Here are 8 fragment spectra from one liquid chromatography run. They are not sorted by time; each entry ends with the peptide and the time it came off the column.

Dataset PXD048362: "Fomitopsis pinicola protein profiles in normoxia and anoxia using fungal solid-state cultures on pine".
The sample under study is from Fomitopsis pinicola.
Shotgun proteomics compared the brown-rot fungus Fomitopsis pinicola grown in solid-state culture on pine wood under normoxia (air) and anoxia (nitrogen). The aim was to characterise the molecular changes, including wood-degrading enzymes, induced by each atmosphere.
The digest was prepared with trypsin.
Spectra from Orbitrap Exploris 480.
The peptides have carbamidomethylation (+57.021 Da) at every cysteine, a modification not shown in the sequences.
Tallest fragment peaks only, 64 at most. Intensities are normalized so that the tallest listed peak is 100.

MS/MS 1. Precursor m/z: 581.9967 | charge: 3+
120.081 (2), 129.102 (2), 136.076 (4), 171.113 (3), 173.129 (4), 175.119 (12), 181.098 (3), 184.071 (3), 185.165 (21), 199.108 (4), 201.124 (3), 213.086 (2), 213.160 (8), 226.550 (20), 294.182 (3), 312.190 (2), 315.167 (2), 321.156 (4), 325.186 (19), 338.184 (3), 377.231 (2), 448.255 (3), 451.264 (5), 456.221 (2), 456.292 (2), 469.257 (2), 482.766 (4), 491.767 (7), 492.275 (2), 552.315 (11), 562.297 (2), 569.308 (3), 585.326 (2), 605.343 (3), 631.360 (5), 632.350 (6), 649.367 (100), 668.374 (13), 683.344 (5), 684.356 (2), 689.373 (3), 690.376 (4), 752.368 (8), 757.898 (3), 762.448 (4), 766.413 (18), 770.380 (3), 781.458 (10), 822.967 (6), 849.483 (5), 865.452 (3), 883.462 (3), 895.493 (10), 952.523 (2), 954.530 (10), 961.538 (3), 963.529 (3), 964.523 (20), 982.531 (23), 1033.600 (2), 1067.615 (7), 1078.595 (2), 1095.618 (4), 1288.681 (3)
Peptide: VLSRPDINSLPTIYR - confident
Fragment matches:
immonium Y 136.076
internal-PT-CO 171.113
internal-LS-CO 173.129
y1 175.119
internal-PT-H2O 181.098
a2 185.165
internal-PT 199.108
internal-LS 201.124
internal-PD 213.086
b2 213.160
internal-LPT-H2O 294.182
internal-LPT 312.190
internal-INS 315.167
y2-NH3 321.156
y5²⁺ 325.186
y2 338.184
b8²⁺ 448.255
y3 451.264
internal-SRPD 456.221
b4 456.292
b9-H2O²⁺ 482.766
b9²⁺ 491.767
y4 552.315
y5-H2O 631.360
y5-NH3 632.350
y5 649.367
b6 668.374
y13-NH3²⁺ 757.898
y6 762.448
y13²⁺ 766.413
b7 781.458
y14²⁺ 822.967
y7 849.483
b8 895.493
y8 963.529
b9-H2O 964.523
b9 982.531
a10 1067.615
b10-NH3 1078.595
b10 1095.618
y11 1288.681
Eluted at 61.0 min

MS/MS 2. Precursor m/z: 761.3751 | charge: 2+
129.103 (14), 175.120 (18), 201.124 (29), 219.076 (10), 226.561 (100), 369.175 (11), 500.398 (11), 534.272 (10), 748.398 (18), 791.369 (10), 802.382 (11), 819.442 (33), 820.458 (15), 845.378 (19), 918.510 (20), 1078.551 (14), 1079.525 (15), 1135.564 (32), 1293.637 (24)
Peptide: EVSAGCVATLEMVR - confident
Fragment matches:
y1 175.120
a2 201.124
b4-H2O 369.175
y4 534.272
y6 748.398
y7 819.442
y8 918.510
y9 1078.551
y10 1135.564
y12 1293.637
Eluted at 61.2 min

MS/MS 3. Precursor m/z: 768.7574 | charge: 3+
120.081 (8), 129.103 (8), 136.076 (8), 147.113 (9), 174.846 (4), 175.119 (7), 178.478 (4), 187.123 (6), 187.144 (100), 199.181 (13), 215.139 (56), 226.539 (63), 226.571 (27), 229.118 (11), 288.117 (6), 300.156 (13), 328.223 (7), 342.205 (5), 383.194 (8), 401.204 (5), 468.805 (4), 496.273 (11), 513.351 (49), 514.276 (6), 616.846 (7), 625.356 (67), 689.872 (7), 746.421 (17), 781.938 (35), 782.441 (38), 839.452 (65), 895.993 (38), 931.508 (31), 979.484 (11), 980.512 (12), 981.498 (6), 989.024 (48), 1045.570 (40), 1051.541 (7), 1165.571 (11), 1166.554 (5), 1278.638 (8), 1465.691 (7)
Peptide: TLLDAIDAIEPPSRPSDKPLR - confident
Fragment matches:
y1 175.119
a2 187.144
b2 215.139
internal-LD 229.118
internal-LDA 300.156
b3 328.223
internal-LLD 342.205
b5-H2O 496.273
y4 513.351
y11-NH3²⁺ 616.846
y11²⁺ 625.356
y12²⁺ 689.872
y13²⁺ 746.421
y14²⁺ 781.938
y14²⁺ M+1 782.441
y15²⁺ 839.452
y16²⁺ 895.993
y17²⁺ 931.508
y18-NH3²⁺ 980.512
y18²⁺ 989.024
y19²⁺ 1045.570
Eluted at 70.8 min

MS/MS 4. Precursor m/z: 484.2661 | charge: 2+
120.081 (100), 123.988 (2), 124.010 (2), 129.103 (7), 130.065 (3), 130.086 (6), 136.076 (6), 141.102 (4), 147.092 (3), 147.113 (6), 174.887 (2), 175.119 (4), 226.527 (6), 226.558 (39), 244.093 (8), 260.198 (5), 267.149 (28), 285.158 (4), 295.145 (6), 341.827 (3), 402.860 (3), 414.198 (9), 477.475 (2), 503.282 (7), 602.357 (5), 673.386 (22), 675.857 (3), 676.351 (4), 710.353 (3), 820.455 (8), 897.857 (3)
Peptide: FFAVNELK - confident
Fragment matches:
immonium F 120.081
y1-H2O 129.103
y1-NH3 130.086
y1 147.113
internal-NE 244.093
y2 260.198
a2 267.149
internal-AVN 285.158
b2 295.145
internal-AVNE 414.198
y4 503.282
y5 602.357
y6 673.386
y7 820.455
Eluted at 55.6 min

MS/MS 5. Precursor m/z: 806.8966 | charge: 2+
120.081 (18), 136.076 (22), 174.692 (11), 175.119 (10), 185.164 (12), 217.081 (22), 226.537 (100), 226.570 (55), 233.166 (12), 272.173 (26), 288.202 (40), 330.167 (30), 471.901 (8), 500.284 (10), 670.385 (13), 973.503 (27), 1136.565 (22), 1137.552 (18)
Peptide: TDLFYSTDVAPDIR - confident
Fragment matches:
immonium F 120.081
immonium Y 136.076
y1 175.119
b2 217.081
y2 288.202
b3 330.167
y4 500.284
y6 670.385
y9 973.503
y10 1136.565
Eluted at 73.9 min

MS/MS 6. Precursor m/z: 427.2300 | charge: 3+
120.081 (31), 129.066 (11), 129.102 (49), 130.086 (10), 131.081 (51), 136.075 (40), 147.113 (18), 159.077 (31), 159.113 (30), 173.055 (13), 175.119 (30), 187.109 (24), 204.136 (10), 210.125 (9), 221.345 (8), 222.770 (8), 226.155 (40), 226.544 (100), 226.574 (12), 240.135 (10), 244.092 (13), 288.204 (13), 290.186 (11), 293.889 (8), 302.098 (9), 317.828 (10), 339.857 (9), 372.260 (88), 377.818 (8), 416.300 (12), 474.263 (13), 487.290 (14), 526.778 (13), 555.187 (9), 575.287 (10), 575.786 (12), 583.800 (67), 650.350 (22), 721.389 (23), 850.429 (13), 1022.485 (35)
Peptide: INSRDDYKIR - confident
Fragment matches:
immonium Y 136.075
y1 175.119
b2-H2O 210.125
y2 288.204
y4²⁺ 290.186
y3 416.300
y7-H2O²⁺ 474.263
y8²⁺ 526.778
y9-NH3²⁺ 575.287
y9-NH3²⁺ M+1 575.786
y9²⁺ 583.800
Likely also present: VSAGDEAYDPKK [z=3] - y1 147.113, b2 187.109, y3 372.260, y4 487.290, y5 650.350, y6 721.389, y7 850.429, y9 1022.485
Eluted at 13.7 min

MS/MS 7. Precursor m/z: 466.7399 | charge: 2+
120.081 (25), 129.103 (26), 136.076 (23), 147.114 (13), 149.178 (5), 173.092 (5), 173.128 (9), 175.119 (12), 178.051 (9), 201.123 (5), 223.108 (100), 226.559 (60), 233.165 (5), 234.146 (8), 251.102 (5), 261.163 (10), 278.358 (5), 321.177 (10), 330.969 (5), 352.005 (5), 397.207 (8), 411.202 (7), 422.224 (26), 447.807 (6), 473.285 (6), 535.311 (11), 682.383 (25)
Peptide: SYFITSSK - confident
Fragment matches:
immonium F 120.081
y1-H2O 129.103
immonium Y 136.076
y1 147.114
a2 223.108
internal-FI-CO 233.165
y2 234.146
b2 251.102
internal-FI 261.163
y3 321.177
y4 422.224
y5 535.311
y6 682.383
Eluted at 32.3 min

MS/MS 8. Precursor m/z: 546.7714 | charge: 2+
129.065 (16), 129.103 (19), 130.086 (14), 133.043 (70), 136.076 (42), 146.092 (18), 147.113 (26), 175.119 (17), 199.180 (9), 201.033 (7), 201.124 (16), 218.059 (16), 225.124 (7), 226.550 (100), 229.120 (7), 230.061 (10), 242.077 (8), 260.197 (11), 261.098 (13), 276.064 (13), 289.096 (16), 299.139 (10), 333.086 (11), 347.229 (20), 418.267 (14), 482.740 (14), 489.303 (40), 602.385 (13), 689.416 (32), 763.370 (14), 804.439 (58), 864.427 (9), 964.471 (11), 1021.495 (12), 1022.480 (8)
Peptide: AGCDSLAASIK - confident
Fragment matches:
b2 129.065
y1-H2O 129.103
y1-NH3 130.086
immonium C(cam) 133.043
y1 147.113
internal-SL 201.124
internal-GC 218.059
y2 260.197
a3 261.098
internal-CD 276.064
b3 289.096
internal-GCD 333.086
y3 347.229
y4 418.267
y9²⁺ 482.740
y5 489.303
y6 602.385
y7 689.416
y8 804.439
y9 964.471
y10 1021.495
Eluted at 30.4 min